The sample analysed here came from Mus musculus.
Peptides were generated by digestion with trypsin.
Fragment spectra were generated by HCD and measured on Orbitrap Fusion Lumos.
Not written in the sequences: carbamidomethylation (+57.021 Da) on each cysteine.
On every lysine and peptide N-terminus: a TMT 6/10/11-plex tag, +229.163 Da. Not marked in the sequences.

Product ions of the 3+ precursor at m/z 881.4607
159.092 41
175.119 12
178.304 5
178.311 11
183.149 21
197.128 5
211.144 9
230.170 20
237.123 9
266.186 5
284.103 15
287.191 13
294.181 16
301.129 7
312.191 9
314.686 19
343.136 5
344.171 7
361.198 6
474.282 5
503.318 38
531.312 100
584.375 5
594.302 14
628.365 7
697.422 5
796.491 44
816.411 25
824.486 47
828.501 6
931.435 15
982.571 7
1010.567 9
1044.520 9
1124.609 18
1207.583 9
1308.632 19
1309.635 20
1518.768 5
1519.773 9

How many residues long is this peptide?
20 residues.

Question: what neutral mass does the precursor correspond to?
2641.360 Da, which is the difference m/z − 1.00728 multiplied by 3.

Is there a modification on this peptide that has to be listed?
The answer is no.

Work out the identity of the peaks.
y1: 175.119
y2: 361.198
y3: 474.282
y6: 816.411
y7: 931.435
y8: 1044.520
y9: 1207.583
y10: 1308.632
y12: 1518.768
b1: 287.191
b3: 531.312
b4: 628.365
b6: 824.486
b7: 1010.567
b8: 1124.609
y2-NH3: 344.171
a3: 503.318
a6: 796.491
a7: 982.571
PI-CO internal: 183.149
PV internal: 197.128
PI internal: 211.144
PPV internal: 294.181
WN internal: 301.129
PIT internal: 312.191
NNN internal: 343.136
PPVWN internal: 594.302
imm. W: 159.092
cleaved tag: 230.170
y10 isotope: 1309.635
y12 isotope: 1519.773

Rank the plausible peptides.
GPFPPVWNPITYLDNNNLWR (confidence 0.99)

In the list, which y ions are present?
y1, y2, y3, y6, y7, y8, y9, y10 and y12.

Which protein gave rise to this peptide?
Amine oxidase [flavin-containing] B (Maob, Q8BW75), residues 101 to 120.

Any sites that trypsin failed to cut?
Zero missed sites.

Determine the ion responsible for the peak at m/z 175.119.
The m/z 175.119 peak is y1, meaning the last residue (R), charge 1+.